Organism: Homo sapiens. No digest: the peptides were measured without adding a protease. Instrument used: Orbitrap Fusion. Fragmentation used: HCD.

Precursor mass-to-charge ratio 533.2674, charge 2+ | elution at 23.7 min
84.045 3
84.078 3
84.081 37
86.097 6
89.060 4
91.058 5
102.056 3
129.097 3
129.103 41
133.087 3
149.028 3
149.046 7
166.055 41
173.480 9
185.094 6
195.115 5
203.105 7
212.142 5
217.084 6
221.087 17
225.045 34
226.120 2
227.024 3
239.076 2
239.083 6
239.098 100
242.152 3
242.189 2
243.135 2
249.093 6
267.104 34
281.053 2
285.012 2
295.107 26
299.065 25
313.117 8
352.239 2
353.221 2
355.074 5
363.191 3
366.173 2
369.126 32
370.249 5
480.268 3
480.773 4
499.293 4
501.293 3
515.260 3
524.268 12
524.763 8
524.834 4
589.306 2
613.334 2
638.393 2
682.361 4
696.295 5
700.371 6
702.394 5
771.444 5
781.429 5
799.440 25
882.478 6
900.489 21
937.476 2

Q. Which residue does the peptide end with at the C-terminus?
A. Methionine, M.

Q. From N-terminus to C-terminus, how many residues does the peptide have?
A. It has 10 residues.

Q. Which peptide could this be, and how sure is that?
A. KLQEGGSVTM[Oxidation]
Conf.: near certain
Other candidates: none

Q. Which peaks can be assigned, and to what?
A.
| m/z | ion |
|---|---|
| 84.045 | Imm-E-H2O |
| 84.081 | Imm-K-NH3 |
| 86.097 | Imm-L/I |
| 102.056 | Imm-E |
| 166.055 | y1 |
| 203.105 | y2-CH4SO |
| 242.189 | b2 |
| 249.093 | y2-H2O |
| 267.104 | y2 |
| 352.239 | b3-H2O |
| 353.221 | b3-NH3 |
| 366.173 | y3 |
| 370.249 | b3 |
| 499.293 | b4 |
| 524.268 | parent-H2O++ |
| 524.763 | parent-NH3++ |
| 613.334 | b6 |
| 682.361 | b7-H2O |
| 696.295 | y7 |
| 700.371 | b7 |
| 771.444 | a8 |
| 781.429 | b8-H2O |
| 799.440 | b8 |
| 882.478 | b9-H2O |
| 900.489 | b9 |

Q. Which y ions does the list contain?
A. y1, y2, y3 and y7.

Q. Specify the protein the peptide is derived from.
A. Vascular cell adhesion protein 1 (VCAM1, P19320), residues 235 to 244.

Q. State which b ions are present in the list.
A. b2, b3, b4, b6, b7, b8 and b9.